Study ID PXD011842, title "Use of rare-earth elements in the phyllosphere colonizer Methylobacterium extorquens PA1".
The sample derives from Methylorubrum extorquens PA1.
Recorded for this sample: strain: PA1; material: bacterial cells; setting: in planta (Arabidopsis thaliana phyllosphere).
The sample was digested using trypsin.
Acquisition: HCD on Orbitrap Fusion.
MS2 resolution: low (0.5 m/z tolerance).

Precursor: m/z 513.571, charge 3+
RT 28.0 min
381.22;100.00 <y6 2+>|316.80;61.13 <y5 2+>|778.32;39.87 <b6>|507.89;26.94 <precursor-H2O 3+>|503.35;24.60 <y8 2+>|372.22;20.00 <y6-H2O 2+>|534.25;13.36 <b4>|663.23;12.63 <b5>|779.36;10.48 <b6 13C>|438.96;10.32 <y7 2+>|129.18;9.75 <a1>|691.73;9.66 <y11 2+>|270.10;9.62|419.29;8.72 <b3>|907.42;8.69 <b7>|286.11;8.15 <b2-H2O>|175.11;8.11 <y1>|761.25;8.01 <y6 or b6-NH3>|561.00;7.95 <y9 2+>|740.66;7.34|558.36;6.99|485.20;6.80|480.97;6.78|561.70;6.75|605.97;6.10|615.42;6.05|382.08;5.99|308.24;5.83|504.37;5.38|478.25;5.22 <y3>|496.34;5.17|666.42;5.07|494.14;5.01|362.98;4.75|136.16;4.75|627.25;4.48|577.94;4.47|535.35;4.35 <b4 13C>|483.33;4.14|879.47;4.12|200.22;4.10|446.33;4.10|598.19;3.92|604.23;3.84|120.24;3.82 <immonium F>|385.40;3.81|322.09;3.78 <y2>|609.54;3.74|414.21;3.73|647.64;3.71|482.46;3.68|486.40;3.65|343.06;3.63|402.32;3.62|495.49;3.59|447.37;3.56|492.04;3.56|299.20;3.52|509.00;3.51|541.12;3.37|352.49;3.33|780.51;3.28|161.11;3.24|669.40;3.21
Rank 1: RFDDEDEGPRFR - 0.99
Formula: C65H95N21O23
Intensity explained: 68%
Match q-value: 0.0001
Source protein: Uncharacterized protein (KEC54_11405, A0AAX3WN23)
Residues: 69-80
Organism: Methylorubrum extorquens